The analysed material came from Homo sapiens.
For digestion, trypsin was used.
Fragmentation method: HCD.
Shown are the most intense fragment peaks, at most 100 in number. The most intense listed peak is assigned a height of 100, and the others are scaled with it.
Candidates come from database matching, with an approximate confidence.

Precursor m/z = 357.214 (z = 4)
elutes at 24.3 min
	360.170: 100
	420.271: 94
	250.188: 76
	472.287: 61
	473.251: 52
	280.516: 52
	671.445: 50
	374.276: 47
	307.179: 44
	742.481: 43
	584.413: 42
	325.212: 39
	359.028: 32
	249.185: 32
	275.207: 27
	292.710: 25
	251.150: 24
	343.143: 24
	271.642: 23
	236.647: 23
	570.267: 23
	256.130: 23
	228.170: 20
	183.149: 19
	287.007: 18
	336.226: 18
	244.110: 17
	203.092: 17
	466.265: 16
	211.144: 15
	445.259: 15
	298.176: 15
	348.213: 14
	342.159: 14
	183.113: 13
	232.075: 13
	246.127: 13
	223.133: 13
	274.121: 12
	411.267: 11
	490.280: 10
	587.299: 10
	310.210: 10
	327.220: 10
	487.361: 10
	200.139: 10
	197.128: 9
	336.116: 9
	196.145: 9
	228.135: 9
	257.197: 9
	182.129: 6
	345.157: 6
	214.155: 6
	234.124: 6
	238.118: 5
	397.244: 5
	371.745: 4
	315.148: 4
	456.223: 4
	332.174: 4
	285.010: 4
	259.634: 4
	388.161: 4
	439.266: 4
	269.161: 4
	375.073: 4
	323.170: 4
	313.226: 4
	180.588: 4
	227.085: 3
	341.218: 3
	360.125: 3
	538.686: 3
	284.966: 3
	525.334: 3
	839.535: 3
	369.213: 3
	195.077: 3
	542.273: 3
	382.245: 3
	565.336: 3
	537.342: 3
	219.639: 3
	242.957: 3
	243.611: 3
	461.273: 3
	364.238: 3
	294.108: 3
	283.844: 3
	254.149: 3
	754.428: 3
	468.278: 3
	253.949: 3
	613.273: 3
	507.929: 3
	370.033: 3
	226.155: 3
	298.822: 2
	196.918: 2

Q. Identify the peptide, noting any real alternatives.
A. KAC[+57.0215]LNPASPIVKK
How sure: 99%
Could also be: none

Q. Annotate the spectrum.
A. 275.207 is y2, 374.276 is y3, 487.361 is y4, 584.413 is y5, 292.710 is y5 2+, 671.445 is y6, 336.226 is y6 2+, 742.481 is y7, 371.745 is y7 2+, 839.535 is y8, 420.271 is y8 2+, 280.516 is y8 3+, 200.139 is b2, 360.170 is b3, 180.588 is b3 2+, 473.251 is b4, 587.299 is b5, 257.197 is y2-H2O, 327.220 is y6-H2O 2+, 411.267 is y8-H2O 2+, 182.129 is b2-H2O, 183.113 is b2-NH3, 342.159 is b3-H2O, 343.143 is b3-NH3, 456.223 is b4-NH3, 570.267 is b5-NH3, 332.174 is a3, 445.259 is a4, 183.149 is internal-PI-CO, 211.144 is internal-PI, 228.135 is internal-LN, 228.170 is internal-VK, 232.075 is internal-AC[+57.0215], 238.118 is internal-PAS-H2O, 246.127 is internal-C[+57.0215]L-CO, 256.130 is internal-PAS, 274.121 is internal-C[+57.0215]L, 298.176 is internal-SPI, 310.210 is internal-PIV, 345.157 is internal-AC[+57.0215]L, 369.213 is internal-ASPI, 397.244 is internal-SPIV, 466.265 is internal-PASPI, 565.336 is internal-PASPIV

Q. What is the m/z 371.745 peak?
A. mz=371.745; ion=y7 2+; description=the last 7 residues (ASPIVKK), charge 2+